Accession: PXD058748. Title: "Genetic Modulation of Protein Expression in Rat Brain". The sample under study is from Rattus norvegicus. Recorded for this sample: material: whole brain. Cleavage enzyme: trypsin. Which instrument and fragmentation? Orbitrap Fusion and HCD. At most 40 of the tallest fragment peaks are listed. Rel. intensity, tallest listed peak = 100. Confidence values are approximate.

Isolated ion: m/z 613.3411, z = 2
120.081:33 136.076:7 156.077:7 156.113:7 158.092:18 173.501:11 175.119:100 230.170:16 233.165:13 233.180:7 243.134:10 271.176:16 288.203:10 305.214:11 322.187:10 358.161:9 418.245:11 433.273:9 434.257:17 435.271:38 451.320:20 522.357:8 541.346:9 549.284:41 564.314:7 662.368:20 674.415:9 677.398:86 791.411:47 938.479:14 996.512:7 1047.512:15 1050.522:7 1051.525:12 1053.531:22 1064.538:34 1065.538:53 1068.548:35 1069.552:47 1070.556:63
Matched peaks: [(175.12, "y(1) +R"), (288.20, "y(2) +I"), (435.27, "y(3) +F"), (564.31, "y(4) +E"), (677.40, "y(5) +I"), (434.26, "b(1) +(+304.21)-E"), (549.28, "b(2) +D"), (662.37, "b(3) +I"), (791.41, "b(4) +E"), (938.48, "b(5) +F"), (158.09, "y(1)-NH3"), (271.18, "y(2)-NH3"), (418.25, "y(3)-NH3"), (243.13, "int(IE)"), (358.16, "int(DIE)"), (120.08, "imm. F"), (305.21, "cleaved tag")]
Assignment: (+304.21)-EDIEFIR
Confidence: 0.50
Runners-up: (+304.21)-EDLEFIR (0.50)
Leucine and isoleucine cannot be told apart here.
Measured neutral mass: 1224.668 Da